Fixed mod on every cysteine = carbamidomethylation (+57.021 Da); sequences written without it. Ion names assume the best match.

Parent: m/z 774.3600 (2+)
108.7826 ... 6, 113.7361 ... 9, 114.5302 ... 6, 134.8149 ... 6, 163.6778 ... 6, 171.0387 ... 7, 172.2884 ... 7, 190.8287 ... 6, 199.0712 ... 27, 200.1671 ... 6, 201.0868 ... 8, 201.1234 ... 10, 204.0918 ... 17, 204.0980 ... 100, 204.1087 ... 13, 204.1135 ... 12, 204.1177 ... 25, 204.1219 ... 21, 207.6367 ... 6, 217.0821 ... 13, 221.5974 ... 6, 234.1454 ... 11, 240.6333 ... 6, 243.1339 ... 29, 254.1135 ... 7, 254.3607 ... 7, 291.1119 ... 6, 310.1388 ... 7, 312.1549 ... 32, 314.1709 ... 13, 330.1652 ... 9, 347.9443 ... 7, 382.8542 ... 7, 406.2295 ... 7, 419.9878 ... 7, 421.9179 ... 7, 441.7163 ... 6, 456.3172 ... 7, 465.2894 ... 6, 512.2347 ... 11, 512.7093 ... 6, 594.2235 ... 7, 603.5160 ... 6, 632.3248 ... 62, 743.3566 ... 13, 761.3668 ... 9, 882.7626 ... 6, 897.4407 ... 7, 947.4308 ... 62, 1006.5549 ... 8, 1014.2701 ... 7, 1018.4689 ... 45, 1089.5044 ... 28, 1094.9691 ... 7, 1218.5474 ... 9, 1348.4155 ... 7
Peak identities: y2 at 234.1454 | y4 at 406.2295 | y6 at 632.3248 | y7 at 761.3668 | y9 at 947.4308 | y10 at 1018.4689 | y11 at 1089.5044 | y12 at 1218.5474 | b2 at 217.0821 | b3 at 330.1652 | y7-H2O at 743.3566 | b2-H2O at 199.0712 | b3-H2O at 312.1549 | b5-H2O at 512.2347 | internal EA at 201.0868 | internal SL at 201.1234 | internal LE at 243.1339 | internal LEA at 314.1709
Call: ESLEAAGEEPETASK [99%]
Modified residues: none
Chemical formula: C63H102N16O29
Calculated mass: 1546.6999 Da
Error: +3.6 ppm
Explained intensity: 50%
Observed mass: 1546.705 Da

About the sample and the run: Digestion protease: trypsin. Acquisition was done on Q Exactive.